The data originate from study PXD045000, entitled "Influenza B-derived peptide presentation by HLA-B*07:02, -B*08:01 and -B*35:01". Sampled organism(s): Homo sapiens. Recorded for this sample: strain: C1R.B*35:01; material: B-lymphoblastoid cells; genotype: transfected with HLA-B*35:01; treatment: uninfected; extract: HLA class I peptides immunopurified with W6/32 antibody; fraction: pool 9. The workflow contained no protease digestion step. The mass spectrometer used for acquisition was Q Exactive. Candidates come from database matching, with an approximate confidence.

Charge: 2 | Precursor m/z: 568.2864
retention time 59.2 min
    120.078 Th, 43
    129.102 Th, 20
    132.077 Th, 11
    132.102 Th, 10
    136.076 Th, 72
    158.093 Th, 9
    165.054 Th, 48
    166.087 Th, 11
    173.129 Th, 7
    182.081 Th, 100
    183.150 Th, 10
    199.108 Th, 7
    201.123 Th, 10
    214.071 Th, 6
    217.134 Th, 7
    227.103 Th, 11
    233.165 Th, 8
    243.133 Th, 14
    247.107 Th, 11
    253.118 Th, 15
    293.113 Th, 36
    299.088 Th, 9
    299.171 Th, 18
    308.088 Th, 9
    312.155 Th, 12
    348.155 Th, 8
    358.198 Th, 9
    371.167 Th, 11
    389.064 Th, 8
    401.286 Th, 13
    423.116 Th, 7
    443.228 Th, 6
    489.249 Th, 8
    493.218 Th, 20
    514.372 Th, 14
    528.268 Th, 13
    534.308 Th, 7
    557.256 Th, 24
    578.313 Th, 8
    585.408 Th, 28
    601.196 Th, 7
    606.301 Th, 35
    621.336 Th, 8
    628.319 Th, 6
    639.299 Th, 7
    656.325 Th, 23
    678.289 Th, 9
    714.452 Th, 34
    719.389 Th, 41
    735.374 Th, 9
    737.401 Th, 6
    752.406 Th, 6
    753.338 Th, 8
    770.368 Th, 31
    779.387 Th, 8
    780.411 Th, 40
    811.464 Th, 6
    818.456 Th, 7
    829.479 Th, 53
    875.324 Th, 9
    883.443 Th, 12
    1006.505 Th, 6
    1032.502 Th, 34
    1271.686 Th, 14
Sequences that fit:
#1 NAIEEVNLAY (almost certain, 99%)
Molecular formula: C50H78N12O18
Mass error: +2.2 ppm
Intensity explained: 29%
Bonds covered: 6 of 9
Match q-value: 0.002
From protein: Cytoplasmic dynein 1 heavy chain 1 (DYNC1H1, Q14204)
Residues: 518-527
Organism: Homo sapiens
Observed mass: 1134.558 Da
Residues the ladder does not order: N1-I3
What each peak is:
182.08	y1
136.08	immonium Y
770.37	b7
557.26	b5
656.33	b6
299.17	b3
253.12	y2
883.44	b8
158.09	a2
753.34	b7-NH3
639.30	b6-NH3